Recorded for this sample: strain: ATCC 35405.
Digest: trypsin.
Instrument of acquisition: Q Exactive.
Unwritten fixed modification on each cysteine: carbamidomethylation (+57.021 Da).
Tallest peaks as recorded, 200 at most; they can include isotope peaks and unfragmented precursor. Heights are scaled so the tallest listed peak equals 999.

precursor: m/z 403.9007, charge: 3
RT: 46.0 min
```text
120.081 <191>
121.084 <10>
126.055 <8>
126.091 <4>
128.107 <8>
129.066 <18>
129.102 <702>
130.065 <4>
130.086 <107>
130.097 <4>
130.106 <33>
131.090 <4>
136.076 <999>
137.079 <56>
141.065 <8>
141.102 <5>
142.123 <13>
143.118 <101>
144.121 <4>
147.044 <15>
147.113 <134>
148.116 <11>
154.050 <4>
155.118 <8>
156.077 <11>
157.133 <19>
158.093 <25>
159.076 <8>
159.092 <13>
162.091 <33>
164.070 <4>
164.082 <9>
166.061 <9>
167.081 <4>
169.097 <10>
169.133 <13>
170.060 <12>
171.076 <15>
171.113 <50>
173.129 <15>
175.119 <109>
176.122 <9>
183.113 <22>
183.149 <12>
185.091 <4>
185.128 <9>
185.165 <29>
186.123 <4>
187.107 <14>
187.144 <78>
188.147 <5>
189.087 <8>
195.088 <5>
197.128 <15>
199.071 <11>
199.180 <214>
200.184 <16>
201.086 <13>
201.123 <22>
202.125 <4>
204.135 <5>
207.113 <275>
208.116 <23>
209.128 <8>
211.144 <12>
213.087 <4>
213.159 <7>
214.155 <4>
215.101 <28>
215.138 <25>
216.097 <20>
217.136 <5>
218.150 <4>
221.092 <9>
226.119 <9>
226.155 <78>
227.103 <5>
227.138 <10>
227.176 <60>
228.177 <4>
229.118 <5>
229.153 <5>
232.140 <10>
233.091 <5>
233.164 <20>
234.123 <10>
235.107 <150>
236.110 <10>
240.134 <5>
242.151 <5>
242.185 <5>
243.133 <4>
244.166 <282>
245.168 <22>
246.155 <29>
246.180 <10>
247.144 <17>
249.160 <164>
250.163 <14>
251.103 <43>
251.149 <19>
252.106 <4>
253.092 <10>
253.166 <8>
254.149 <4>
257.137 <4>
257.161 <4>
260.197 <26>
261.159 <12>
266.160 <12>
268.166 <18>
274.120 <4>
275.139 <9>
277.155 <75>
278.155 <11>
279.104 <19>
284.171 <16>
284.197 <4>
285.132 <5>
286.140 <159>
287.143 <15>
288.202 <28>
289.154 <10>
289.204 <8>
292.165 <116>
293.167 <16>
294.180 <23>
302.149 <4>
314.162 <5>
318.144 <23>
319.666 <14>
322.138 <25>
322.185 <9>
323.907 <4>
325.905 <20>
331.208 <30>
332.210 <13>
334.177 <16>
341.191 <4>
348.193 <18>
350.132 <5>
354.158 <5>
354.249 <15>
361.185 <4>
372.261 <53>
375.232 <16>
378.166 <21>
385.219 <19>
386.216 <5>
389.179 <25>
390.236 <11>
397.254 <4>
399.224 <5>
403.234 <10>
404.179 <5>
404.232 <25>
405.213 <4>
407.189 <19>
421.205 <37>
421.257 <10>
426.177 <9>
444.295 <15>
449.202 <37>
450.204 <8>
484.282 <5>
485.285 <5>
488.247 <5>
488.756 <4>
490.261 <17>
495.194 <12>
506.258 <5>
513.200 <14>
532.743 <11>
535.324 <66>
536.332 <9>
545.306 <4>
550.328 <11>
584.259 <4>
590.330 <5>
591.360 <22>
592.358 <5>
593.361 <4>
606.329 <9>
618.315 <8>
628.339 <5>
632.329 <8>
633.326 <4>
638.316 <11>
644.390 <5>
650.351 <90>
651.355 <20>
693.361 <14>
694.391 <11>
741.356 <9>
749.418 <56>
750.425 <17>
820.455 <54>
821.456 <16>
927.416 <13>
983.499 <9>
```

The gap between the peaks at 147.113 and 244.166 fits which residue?
Subtraction gives 97.053, which matches the residue mass of proline (P) (97.053).

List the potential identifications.
#1 ILYAVDYKPK [99%]

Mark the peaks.
y1: 147.113
y2: 244.166
y3: 372.261
y4: 535.324
y4^2: 268.166
y5: 650.351
y6: 749.418
y7: 820.455
b2: 227.176
b3: 390.236
y1-H2O: 129.102
y1-NH3: 130.086
y2-H2O: 226.155
y2-NH3: 227.138
y3-H2O: 354.249
a2: 199.180
int AVD: 286.140
int YAV: 334.177
int LYA: 348.193
int VDY: 378.166
int YAVD: 449.202
int VDYK: 506.258
imm Y: 136.076
y1-NH3 iso1: 131.090
imm Y iso1: 137.079
y1 iso1: 148.116
a2 iso1: 200.184
b2 iso1: 228.177
y2 iso1: 245.168
int AVD iso1: 287.143
int YAVD iso1: 450.204
y4 iso1: 536.332
y5 iso1: 651.355
y6 iso1: 750.425
y7 iso1: 821.456

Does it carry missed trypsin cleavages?
None were missed.